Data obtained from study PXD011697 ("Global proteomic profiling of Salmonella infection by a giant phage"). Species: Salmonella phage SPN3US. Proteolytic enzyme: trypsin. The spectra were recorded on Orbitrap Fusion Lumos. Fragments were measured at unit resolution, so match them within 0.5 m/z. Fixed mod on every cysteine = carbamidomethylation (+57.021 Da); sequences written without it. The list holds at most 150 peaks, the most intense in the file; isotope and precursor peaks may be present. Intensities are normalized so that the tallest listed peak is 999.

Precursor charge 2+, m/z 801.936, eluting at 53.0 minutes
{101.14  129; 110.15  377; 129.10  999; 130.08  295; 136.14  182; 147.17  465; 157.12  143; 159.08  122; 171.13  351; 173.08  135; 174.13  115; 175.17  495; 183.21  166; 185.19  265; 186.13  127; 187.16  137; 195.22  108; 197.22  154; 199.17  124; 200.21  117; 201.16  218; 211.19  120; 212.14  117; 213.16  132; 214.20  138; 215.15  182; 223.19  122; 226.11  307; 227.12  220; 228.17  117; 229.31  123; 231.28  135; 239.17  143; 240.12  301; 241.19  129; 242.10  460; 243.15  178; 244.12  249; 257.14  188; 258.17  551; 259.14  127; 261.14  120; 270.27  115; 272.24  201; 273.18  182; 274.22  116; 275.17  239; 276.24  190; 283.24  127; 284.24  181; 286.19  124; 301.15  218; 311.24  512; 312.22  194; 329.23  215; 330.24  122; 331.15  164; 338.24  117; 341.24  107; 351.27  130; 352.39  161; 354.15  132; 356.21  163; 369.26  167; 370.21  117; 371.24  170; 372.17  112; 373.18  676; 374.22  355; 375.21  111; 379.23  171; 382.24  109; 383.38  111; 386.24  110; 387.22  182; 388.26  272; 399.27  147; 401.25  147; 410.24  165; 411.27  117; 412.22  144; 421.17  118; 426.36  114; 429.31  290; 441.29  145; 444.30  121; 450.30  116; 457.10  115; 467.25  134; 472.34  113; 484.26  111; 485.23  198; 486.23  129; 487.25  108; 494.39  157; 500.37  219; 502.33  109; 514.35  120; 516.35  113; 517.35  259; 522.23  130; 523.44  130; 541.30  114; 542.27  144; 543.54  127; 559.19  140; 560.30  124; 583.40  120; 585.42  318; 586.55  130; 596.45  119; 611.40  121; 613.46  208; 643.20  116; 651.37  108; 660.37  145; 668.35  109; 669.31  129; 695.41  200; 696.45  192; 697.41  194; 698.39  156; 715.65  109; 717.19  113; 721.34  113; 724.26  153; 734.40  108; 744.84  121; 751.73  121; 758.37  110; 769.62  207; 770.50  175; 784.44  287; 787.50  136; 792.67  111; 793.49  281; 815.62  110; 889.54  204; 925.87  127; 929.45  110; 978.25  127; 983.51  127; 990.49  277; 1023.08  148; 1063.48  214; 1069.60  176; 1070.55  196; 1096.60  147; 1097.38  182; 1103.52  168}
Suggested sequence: KEELLTTQE[+14.0157]ELQK
Match confidence: 85%
Alternative assignments: KEELLTTQEE[+14.0157]LQK (prob. 5%)
PTMs: methylation on E9
Backbone bonds with an ion: 10 of 12
Measured neutral mass: 1601.857 Da
Residues the ladder does not order: K1-E2, T7-Q8
Marked peaks for the first candidate:
ion	m/z
a1	101.14
y1-H2O	129.10
y1	147.17
b2-H2O	240.12
y2-H2O	257.14
b2	258.17
y2	275.17
y3-NH3	371.24
b3	387.22
y3	388.26
b4	500.37
y4	517.35
a5	585.42
b5-NH3	596.45
b5	613.46
y5	660.37
b6-NH3	697.41
y7	889.54
y8	990.49
b9-NH3	1069.60
y9	1103.52